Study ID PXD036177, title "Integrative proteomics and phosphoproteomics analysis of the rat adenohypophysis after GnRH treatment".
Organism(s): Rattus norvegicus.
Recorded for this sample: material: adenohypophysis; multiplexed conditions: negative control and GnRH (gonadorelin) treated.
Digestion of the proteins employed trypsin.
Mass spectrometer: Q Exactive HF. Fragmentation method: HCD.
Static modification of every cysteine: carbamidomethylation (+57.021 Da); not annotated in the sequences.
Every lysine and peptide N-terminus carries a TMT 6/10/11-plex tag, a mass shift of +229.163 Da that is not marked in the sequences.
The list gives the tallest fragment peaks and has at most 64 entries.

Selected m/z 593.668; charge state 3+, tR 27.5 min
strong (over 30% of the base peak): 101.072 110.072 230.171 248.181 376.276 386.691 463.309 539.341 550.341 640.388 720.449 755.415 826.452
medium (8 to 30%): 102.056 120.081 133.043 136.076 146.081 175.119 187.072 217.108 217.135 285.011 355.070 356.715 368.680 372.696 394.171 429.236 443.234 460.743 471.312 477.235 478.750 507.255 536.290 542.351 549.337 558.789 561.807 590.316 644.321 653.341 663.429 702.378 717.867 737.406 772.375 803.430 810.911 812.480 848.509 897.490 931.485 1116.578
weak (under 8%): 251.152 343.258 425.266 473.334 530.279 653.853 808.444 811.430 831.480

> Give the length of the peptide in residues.
12 amino acid residues.

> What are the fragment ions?
376.276 [y1]; 463.309 [y2]; 550.341 [y3]; 663.429 [y4]; 720.449 [y5]; 848.509 [y6]; 343.258 [b1]; 471.312 [b2]; 542.351 [b3]; 702.378 [b4]; 803.430 [b5]; 931.485 [b6]; 1116.578 [b8]; 831.480 [y6-NH3]; 101.072 [imm. Q]; 133.043 [imm. C(cam)]; 230.171 [cleaved tag]

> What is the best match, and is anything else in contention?
IQACTQQGLSSK
Confidence in the match: 99%

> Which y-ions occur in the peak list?
y1, y2, y3, y4, y5 and y6.

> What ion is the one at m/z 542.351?
The peak at m/z 542.351 is b3: the first 3 residues (IQA), charge 1+.

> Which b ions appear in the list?
b1, b2, b3, b4, b5, b6 and b8.

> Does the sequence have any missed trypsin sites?
Missed cleavages: none.